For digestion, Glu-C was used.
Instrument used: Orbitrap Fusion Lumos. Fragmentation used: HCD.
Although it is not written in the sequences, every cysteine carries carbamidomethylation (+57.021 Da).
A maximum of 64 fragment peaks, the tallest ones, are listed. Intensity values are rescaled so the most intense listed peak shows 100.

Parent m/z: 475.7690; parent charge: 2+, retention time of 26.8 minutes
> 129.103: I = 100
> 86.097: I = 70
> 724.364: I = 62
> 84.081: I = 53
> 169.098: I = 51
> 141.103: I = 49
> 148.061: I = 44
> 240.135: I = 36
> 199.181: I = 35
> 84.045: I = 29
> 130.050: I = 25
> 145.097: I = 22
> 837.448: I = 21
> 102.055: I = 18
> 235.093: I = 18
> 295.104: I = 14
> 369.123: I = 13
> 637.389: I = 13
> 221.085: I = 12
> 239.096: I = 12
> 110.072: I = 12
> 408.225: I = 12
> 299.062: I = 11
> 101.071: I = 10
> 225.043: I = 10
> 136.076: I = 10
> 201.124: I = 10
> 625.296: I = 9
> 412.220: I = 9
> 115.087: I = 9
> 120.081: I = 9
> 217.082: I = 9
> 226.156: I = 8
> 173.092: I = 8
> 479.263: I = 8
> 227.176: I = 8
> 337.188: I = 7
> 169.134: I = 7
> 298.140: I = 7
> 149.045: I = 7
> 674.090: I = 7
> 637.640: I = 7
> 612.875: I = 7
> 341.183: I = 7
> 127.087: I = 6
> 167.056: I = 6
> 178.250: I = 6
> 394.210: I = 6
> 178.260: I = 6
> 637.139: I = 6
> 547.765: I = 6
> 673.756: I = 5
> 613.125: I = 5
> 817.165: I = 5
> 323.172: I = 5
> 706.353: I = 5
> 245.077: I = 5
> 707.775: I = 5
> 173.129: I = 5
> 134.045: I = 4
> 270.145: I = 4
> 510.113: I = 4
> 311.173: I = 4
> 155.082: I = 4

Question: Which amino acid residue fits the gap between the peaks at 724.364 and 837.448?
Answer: With a residue mass of 113.084, leucine or isoleucine (L/I) matches the gap of 113.084.

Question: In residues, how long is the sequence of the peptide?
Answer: 8 residues long.

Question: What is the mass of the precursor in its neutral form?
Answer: Result 949.523 Da; calc: (m/z − 1.00728) × 2.

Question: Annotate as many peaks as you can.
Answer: {"imm. E-H2O": 84.045, "imm. L/I": 86.097, "imm. E": 102.055, "y(1)-H2O": 130.050, "imm. Y": 136.076, "y(1)": 148.061, "a(2)": 199.181, "b(2)": 227.176, "y(5)": 625.296, "y(6)-H2O": 706.353, "y(6)": 724.364, "y(7)": 837.448}

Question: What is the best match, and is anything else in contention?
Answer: LLVRYGTE, almost certain, 98%

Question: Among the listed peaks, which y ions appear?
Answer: y1, y5, y6 and y7.

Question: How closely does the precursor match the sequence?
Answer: Referenced to the computed m/z of 475.7689, the error is +0.2 ppm.